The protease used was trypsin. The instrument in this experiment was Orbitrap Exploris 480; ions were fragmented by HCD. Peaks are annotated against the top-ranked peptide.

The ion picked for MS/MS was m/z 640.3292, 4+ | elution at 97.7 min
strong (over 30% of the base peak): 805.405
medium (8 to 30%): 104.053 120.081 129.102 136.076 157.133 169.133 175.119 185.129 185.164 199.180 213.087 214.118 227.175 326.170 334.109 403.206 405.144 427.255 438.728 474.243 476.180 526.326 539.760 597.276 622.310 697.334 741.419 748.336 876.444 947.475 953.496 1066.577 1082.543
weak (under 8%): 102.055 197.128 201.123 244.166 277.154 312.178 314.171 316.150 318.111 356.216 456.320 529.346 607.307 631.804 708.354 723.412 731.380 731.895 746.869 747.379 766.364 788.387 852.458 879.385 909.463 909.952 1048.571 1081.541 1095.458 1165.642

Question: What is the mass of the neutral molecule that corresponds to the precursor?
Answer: The m/z less the proton mass (1.00728), all multiplied by 4, is 2557.288 Da.

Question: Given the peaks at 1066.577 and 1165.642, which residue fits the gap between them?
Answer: Observed 99.065, residue mass 99.068, matched to valine (V).

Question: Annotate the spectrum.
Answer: 102.055: immonium E, 104.053: immonium M, 175.119: y1, 199.180: a2, 201.123: int. IS, 213.087: int. PD, 214.118: int. VGG, 227.175: b2, 312.178: y2, 314.171: int. LEA, 316.150: int. ISD, 318.111: int. DMA, 326.170: int. PDL, 334.109: int. SDM, 356.216: b3, 403.206: y7^2, 405.144: int. SDMA, 427.255: b4, 438.728: y8^2, 474.243: y9^2, 526.326: b5, 539.760: y10^2, 597.276: y11^2, 607.307: y5, 697.334: y13^2, 708.354: y6, 741.419: b8, 746.869: y14^2, 788.387: y7-17, 805.405: y7, 876.444: y8, 947.475: y9, 953.496: b10, 1048.571: b11-18, 1066.577: b11, 1165.642: b12

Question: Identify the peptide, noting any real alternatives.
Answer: LLEAVGGTPDLVISDMAAPTTGHHR (99%)

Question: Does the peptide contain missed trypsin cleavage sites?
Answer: The peptide contains none.

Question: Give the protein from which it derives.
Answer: Ribosomal RNA large subunit methyltransferase E (rlmE, Q1ML15, Rhizobium johnstonii), residues 130 to 154 (shared; other genes: 1).